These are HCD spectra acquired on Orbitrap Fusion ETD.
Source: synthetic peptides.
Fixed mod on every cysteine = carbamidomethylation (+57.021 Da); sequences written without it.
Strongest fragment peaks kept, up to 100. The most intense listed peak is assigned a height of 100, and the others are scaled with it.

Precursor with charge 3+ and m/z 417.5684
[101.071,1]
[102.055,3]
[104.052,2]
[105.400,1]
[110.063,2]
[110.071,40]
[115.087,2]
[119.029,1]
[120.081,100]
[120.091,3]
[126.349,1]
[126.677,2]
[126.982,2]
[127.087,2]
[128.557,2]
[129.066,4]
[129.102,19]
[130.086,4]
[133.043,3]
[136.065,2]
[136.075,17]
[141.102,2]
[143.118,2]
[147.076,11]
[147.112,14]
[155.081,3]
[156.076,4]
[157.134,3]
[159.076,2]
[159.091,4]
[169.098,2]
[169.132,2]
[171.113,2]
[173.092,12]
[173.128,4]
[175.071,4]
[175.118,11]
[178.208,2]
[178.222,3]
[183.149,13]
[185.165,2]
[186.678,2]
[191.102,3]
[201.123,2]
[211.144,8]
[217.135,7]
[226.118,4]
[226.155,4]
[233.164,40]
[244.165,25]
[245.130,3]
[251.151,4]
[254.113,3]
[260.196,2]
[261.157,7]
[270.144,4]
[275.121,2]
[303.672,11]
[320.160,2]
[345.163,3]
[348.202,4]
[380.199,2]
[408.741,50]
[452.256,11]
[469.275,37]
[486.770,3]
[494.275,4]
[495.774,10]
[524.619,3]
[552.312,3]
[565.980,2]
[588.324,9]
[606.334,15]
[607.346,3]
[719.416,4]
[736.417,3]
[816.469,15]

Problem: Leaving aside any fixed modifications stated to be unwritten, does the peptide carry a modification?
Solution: No.

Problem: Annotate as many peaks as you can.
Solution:
- y1, 147.112
- y2, 244.165
- y4, 469.275
- y5, 606.334
- y5++, 303.672
- y6, 719.416
- y7, 816.469
- y7++, 408.741
- y8++, 452.256
- y9++, 495.774
- y10++, 552.312
- b2, 261.157
- y1-H2O, 129.102
- y1-NH3, 130.086
- y2-H2O, 226.155
- y9-H2O++, 486.770
- a2, 233.164
- SS-CO internal, 147.076
- LS-CO internal, 173.128
- SS internal, 175.071
- PL-CO internal, 183.149
- LS internal, 201.123
- PL internal, 211.144
- PQ internal, 226.118
- LH internal, 251.151
- PLH internal, 348.202
- Q immonium, 101.071
- H immonium, 110.071
- F immonium, 120.081
- y5 M+1, 607.346

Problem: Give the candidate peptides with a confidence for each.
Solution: FLSSPLHPQPK (confident, 99%)

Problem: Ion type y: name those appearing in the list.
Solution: y1, y2, y4, y5, y6, y7, y8, y9 and y10.